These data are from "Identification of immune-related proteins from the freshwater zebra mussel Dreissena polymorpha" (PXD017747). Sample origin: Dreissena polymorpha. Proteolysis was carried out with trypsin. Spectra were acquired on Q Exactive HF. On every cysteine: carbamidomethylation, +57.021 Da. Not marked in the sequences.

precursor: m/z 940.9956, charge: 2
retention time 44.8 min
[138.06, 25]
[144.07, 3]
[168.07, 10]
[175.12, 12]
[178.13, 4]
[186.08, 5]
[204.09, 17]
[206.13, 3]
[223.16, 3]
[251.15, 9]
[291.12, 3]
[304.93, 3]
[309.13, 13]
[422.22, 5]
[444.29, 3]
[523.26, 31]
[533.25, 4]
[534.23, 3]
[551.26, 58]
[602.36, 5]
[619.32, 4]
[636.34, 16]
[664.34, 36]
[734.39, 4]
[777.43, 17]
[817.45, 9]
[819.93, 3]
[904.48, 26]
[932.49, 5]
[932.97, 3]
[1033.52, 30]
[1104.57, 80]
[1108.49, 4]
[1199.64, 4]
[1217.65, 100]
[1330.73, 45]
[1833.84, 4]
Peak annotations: 175.12 y1, 223.16 int. HI-CO, 251.15 int. HI, 309.13 int. NGH, 422.22 int. NGHI, 444.29 y4, 523.26 a5, 533.25 b5-H2O, 534.23 b5-NH3, 551.26 b5, 602.36 y6, 636.34 a6, 664.34 b6, 734.39 y14++, 777.43 b7, 817.45 y8, 819.93 y16++, 904.48 y9, 932.49 prec-NH3++, 1033.52 y10, 1104.57 y11, 1199.64 y12-H2O, 1217.65 y12, 1330.73 y13
Proposed peptide: LENGHIIAESNTGTGLVR
Confidence in the match: 99%
Formula: C79H133N25O28
Theoretical neutral mass: 1879.9752 Da
Mass error: +0.8 ppm
Intensity explained: 86%
Cleavages seen: 11 of 17
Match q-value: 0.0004
From protein: Laminin G domain-containing protein (DPMN_186673, A0A9D4I9K3)
Location: 255-272
Observed mass: 1879.977 Da